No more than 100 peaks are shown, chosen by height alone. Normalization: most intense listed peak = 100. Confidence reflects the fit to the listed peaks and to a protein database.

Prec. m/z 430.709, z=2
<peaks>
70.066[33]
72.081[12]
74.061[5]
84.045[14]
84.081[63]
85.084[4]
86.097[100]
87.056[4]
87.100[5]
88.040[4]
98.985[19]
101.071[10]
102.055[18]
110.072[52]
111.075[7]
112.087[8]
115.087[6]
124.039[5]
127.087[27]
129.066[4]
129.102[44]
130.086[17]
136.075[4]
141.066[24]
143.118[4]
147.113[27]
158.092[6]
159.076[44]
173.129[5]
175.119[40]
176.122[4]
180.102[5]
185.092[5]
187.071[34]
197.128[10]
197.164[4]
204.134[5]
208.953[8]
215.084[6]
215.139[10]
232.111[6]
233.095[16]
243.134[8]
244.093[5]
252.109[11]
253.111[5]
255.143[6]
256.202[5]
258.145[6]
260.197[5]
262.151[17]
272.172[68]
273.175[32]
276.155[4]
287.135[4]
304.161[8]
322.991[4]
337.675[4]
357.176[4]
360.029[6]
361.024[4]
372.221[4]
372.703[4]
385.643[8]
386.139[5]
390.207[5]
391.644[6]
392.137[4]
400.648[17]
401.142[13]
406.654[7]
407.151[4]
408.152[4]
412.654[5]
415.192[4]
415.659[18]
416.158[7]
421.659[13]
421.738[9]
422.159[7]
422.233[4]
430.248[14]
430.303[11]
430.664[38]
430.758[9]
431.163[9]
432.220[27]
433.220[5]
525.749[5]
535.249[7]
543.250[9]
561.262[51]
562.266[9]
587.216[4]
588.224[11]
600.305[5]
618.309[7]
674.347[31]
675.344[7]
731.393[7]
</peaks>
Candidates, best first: {"GEIEQER": "fair, 75%"}
Measured neutral mass: 859.403 Da
Explained peaks: 86.097 (imm. L/I) | 561.262 (y4) | 159.076 (a2) | 175.119 (y1) | 187.071 (b2) | 674.347 (y5) | 102.055 (imm. E) | 84.045 (imm. E-H2O) | 101.071 (imm. Q) | 543.250 (y4-H2O) | 562.266 (y4 M+1) | 112.087 (imm. R-NH3) | 304.161 (y2) | 158.092 (y1-NH3) | 87.100 (imm. L/I M+1) | 176.122 (y1 M+1) | 415.192 (y3-NH3) | 287.135 (y2-NH3) | 337.675 (y5(2+))

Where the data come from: Sample origin: Mus musculus. Sample details: genotype: wild type. The protease here was trypsin. Precursors were fragmented using HCD; instrument: Q Exactive Plus.